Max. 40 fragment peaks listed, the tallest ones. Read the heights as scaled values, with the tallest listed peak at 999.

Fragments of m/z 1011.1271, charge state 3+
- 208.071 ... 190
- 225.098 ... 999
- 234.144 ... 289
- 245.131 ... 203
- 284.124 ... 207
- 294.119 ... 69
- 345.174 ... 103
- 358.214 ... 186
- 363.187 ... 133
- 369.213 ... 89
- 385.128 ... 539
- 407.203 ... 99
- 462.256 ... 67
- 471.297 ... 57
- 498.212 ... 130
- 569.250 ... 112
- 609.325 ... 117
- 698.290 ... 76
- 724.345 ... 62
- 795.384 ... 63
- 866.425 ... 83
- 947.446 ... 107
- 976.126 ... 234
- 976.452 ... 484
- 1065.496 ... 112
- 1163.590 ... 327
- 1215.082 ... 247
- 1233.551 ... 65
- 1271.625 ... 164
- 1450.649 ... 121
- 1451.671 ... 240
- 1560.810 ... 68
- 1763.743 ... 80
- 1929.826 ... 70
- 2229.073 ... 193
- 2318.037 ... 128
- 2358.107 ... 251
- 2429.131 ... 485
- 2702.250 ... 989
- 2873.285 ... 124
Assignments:
- 234.144: y2
- 363.187: y3
- 462.256: y4
- 609.325: y5
- 724.345: y6
- 795.384: y7
- 866.425: y8
- 1163.590: y11
- 225.098: b2
- 385.128: b3
- 498.212: b4
- 569.250: b5
- 698.290: b6
- 345.174: y3-H2O
- 284.124: PAD internal
- 369.213: PSLA internal
Peptide matches:
  SHC[Carbamidomethyl]IAEVENDE[Carbamidomethyl]MPADLPSLAADFVESK (confidence 15%)
  SHC[Carbamidomethyl]IAEVE[Carbamidomethyl]NDEMPADLPSLAADFVESK (confidence 15%)
  SHC[Carbamidomethyl]IAEVENDEMPAD[Carbamidomethyl]LPSLAADFVESK (confidence 15%)
  SHC[Carbamidomethyl]IAEVENDEM[Carbamidomethyl]PADLPSLAADFVESK (confidence 15%)
The peaks do not settle the modification site.
Precursor neutral mass: 3030.359 Da

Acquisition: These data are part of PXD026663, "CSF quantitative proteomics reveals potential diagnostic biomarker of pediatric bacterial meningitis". The sample was taken from Homo sapiens. The sample: material: cerebrospinal fluid. The proteins underwent trypsin digestion. Run on Q Exactive. Fragments with a clear isotope pattern were recalculated as singly charged ions.